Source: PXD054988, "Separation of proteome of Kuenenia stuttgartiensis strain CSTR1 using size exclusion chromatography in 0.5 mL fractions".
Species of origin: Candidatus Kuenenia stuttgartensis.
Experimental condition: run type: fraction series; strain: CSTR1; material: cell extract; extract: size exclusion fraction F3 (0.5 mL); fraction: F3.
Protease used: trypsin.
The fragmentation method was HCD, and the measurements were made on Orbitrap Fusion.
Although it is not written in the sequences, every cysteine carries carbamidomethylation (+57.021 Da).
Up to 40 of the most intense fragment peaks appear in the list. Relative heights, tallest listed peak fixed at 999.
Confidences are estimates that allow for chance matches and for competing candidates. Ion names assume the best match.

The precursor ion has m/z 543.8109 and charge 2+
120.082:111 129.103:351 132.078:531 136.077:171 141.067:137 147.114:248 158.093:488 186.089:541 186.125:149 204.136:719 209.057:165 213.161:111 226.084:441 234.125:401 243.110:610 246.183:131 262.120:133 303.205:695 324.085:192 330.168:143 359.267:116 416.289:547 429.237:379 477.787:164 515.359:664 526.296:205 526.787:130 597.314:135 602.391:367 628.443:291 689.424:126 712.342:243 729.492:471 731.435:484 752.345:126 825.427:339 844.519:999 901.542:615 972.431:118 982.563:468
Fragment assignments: y1 +K at 147.114, y2 +G at 204.136, y3 +V at 303.205, y4 +I at 416.289, y5 +V at 515.359, y6 +I at 628.443, y7 +T at 729.492, y8 +D at 844.519, b2 +NQ at 243.110, y1-H2O at 129.103, y2-H2O at 186.125, y9-H2O 2+ at 477.787, b2-NH3 at 226.084, IV internal at 213.161, DTI internal at 330.168, DTIV internal at 429.237
Top candidate: NQDTIVIVGK
Estimated confidence: almost certain
Close rivals: nothing close
Modifications: none
Elemental formula: C47H83N13O16
Calculated mass: 1085.6081 Da
Mass error: -0.8 ppm
Explained intensity: 52%
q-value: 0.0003
From protein: Probable cytosol aminopeptidase (pepA, Q1Q646)
Species: Kuenenia stuttgartiensis
Measured neutral mass: 1085.607 Da
Stretches of unproven order: N1-Q2